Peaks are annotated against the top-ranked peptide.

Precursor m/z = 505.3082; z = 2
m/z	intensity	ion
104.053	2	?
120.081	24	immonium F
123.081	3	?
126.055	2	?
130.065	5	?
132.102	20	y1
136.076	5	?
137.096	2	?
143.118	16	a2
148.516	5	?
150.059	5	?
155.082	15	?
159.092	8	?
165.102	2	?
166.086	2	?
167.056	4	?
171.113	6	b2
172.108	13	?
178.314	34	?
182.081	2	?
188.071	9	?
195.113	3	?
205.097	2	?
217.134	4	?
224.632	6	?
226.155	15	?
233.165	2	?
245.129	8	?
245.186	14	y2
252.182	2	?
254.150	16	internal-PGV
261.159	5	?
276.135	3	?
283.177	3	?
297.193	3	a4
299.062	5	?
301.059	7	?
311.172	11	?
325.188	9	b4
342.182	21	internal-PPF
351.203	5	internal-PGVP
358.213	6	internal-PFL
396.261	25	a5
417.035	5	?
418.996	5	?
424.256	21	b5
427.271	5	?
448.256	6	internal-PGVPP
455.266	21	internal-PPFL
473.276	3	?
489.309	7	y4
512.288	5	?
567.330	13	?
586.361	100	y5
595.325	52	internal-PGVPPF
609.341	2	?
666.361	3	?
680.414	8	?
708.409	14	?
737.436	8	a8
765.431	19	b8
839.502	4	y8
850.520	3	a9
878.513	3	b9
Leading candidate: GLPGVPPFLL
Probability: 99%
Modified residues: none; Monoisotopic mass: 1008.6008 Da; Cleavages seen: 6 of 9; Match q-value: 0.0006; Taxon: Homo sapiens; Observed mass: 1008.602 Da; Order not shown by the fragments: G1-L2, P3-G4, P7-F8

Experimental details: The sample analysed here came from Homo sapiens. Sample conditions: method: Orbitrap Fusion Lumos, chymotrypsin digest, EThcD. Proteins were cut into peptides with chymotrypsin. Dissociation method: HCD.